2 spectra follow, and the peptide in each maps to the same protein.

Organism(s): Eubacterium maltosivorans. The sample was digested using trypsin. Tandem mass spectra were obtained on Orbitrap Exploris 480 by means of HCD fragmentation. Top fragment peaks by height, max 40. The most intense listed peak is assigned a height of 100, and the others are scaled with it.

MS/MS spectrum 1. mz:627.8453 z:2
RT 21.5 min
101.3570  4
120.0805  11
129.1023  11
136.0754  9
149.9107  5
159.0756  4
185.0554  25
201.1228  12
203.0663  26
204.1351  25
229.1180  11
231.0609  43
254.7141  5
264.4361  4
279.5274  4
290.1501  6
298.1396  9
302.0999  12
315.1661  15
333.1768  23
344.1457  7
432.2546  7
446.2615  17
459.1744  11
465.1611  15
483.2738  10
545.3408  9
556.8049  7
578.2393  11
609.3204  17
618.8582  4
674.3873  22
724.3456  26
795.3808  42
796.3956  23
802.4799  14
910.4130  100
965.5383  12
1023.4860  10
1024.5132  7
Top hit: AAFYKEIGVTR - near certain, 99%
Assignments: 432.2546 = y_4, 545.3408 = y_5, 674.3873 = y_6, 802.4799 = y_7, 965.5383 = y_8, 483.2738 = y_8++, 556.8049 = y_9++, 290.1501 = b_3, 120.0805 = immonium F, 136.0754 = immonium Y
Further peaks fit a co-eluting peptide: DDIDADYLEGK/2 at m/z 627.28, with 204.1351 = y_2, 231.0609 = b_2, 333.1768 = y_3, 344.1457 = b_3, 446.2615 = y_4, 459.1744 = b_4, 609.3204 = y_5, 910.4130 = y_8

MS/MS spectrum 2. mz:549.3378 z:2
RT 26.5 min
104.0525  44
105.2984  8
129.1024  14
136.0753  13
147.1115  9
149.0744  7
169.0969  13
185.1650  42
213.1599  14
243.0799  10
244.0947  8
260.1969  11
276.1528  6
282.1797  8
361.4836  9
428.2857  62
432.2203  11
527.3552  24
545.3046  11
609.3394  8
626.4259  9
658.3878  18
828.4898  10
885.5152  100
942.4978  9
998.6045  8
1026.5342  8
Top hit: VLGGLLIQER - near certain, 99%
Assignments: 432.2203 = y_3, 545.3046 = y_4, 658.3878 = y_5, 828.4898 = y_7, 885.5152 = y_8, 998.6045 = y_9, 213.1599 = b_2, 185.1650 = a_2

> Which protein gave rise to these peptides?
Bifunctional purine biosynthesis protein PurH (purH, A0A4P9C793).

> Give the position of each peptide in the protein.
AAFYKEIGVTR (221-231), VLGGLLIQER (367-376).

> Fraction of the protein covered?
The covered part amounts to 21 of 510 residues (4%).